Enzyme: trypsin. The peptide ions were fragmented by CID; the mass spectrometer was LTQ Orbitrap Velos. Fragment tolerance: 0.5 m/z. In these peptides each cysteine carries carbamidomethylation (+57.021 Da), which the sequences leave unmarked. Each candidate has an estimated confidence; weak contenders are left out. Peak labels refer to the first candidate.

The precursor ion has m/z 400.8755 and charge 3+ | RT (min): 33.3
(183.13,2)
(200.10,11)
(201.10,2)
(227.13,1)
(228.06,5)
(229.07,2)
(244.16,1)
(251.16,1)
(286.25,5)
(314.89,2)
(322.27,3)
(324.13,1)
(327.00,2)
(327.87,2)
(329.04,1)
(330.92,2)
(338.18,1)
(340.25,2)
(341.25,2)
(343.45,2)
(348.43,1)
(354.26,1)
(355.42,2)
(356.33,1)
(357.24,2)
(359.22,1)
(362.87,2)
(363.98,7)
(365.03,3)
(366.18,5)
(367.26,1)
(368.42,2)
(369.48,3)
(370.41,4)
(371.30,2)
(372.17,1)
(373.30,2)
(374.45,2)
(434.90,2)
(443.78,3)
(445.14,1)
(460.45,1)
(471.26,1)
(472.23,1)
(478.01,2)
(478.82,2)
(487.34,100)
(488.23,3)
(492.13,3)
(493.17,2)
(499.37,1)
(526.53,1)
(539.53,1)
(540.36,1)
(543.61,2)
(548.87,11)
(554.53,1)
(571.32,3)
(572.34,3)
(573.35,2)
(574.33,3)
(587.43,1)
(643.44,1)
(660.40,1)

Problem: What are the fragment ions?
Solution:
m/z 322.27: y2 +FR
m/z 492.13: y4 +GI
m/z 443.78: y7(2+) +EQH
m/z 487.34: y8(2+) +S
m/z 543.61: y9(2+) +I
m/z 228.06: b2 +NI
m/z 200.10: a2

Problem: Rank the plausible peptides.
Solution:
- NISEQHGIFR (confidence 99%)